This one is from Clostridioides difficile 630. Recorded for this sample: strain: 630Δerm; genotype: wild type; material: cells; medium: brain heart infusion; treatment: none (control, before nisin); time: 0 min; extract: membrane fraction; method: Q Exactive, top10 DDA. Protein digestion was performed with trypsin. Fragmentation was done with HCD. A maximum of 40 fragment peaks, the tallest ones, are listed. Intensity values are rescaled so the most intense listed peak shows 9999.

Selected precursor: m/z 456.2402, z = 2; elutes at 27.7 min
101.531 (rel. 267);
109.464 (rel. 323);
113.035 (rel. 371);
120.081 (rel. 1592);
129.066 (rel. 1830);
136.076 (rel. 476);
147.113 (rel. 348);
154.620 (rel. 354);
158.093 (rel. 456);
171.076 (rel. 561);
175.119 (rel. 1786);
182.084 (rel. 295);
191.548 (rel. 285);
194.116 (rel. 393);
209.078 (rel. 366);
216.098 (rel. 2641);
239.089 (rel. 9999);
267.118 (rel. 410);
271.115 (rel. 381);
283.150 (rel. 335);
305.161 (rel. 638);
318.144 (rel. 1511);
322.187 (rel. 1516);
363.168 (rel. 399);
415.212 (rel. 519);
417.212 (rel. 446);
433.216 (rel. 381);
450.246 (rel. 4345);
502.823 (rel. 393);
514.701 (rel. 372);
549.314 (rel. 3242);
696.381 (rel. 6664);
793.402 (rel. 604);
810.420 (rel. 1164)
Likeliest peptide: TNFVQFR
ID confidence: confident
Could also be: n/a
Modifications: none; Molecular formula: C42H62N12O11; Precursor error: -0.3 ppm; Explained intensity: 56%; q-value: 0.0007; Source protein: Sodium:alanine symporter (CD630_16960, Q186Q3); Position in protein: 42-48; Species: Clostridioides difficile
Annotation: imm F at 120.081 | y1-NH3 at 158.093 | y1 at 175.119 | b2 at 216.098 | y2-NH3 at 305.161 | y2 at 322.187 | b3 at 363.168 | y3-NH3 at 433.216 | y3 at 450.246 | y4 at 549.314 | y5 at 696.381 | y6-NH3 at 793.402 | y6 at 810.420